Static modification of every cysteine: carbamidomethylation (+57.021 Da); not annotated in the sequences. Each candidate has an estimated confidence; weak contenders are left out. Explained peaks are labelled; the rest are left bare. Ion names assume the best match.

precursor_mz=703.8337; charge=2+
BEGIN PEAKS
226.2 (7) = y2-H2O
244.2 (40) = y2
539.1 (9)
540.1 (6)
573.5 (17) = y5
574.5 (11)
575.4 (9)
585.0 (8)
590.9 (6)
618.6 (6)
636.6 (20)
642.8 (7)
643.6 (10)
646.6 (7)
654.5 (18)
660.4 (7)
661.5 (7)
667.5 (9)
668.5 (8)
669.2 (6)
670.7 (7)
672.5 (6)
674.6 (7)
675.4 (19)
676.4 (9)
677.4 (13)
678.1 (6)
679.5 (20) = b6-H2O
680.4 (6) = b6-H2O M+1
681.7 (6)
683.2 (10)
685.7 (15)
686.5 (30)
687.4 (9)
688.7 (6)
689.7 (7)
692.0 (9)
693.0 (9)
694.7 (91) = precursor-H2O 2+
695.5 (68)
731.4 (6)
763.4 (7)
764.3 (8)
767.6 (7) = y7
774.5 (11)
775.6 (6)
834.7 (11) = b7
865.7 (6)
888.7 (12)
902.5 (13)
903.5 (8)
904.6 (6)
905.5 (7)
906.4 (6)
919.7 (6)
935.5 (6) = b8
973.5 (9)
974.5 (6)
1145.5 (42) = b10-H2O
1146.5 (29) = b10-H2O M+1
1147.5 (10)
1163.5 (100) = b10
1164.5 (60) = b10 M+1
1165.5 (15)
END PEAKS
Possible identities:
  EEFSFGHTLDPK [very likely]
Molecular formula: C64H91N15O21
Calculated mass: 1405.6514 Da
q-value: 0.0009

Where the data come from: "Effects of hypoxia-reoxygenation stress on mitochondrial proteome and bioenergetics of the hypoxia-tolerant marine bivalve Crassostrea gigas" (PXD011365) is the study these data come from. Sample origin: Magallana gigas. Conditions of this sample: material: gill mitochondria; extract: phosphoprotein-enriched mitochondrial proteins. Digested with trypsin. The peptide ions were fragmented by CID. Expect fragment mass errors of up to 0.5 m/z.